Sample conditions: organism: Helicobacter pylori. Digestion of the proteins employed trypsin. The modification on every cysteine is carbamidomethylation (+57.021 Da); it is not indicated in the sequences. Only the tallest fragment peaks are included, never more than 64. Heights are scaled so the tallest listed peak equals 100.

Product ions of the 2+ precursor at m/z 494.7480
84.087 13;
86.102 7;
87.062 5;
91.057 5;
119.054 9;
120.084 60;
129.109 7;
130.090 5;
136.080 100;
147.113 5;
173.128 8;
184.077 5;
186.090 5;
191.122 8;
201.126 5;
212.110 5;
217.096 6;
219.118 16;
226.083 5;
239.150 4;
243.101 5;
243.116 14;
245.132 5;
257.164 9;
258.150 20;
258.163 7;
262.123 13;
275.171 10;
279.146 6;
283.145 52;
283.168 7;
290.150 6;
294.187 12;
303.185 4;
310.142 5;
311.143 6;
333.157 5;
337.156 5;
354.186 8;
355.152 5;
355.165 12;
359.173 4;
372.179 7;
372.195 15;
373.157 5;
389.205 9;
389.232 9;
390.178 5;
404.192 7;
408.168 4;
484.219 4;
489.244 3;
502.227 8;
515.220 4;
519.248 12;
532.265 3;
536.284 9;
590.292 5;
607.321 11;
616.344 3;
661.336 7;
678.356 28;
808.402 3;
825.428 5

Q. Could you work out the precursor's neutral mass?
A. 987.481 Da, where the mass equals 2 times (m/z − 1.00728).

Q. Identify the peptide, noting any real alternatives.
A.
1. YFAAFNQK [secure]

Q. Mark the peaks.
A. 147.113 is y1, 275.171 is y2, 283.145 is a2, 290.150 is internal FAA, 311.143 is b2, 333.157 is internal AFN, 354.186 is a3, 390.178 is internal FNQ, 404.192 is internal AAFN, 536.284 is y4, 590.292 is y5-NH3, 607.321 is y5, 661.336 is y6-NH3, 678.356 is y6, 808.402 is y7-NH3, 825.428 is y7